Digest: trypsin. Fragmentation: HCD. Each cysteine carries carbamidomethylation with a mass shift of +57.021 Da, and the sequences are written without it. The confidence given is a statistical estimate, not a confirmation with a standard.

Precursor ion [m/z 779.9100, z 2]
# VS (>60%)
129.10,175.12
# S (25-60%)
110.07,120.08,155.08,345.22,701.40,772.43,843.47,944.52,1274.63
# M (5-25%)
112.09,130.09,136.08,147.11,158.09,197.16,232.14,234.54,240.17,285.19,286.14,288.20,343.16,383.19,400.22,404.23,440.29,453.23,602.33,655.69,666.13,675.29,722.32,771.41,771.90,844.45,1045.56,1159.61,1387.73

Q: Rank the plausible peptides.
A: (carb)-KLDNTTAAVQELGR
Posterior probability: 0.99
Alternative assignments: none close

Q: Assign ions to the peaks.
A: 112.09 (imm(R-NH3)), 158.09 (y1-NH3), 175.12 (y1), 232.14 (y2), 285.19 (b2), 343.16 (LDN internal), 345.22 (y3), 383.19 (b3-NH3), 400.22 (b3), 602.33 (y5), 701.40 (y6), 771.41 (prec-NH3^2), 772.43 (y7), 843.47 (y8), 944.52 (y9), 1045.56 (y10), 1159.61 (y11), 1274.63 (y12), 1387.73 (y13)

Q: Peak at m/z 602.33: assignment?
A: What appears at m/z 602.33 is y5, namely the last 5 residues (QELGR), charge 1+.

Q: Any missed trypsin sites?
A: Count: 1. Location: after K1.

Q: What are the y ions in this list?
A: y1, y2, y3, y5, y6, y7, y8, y9, y10, y11, y12 and y13.

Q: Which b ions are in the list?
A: b2 and b3.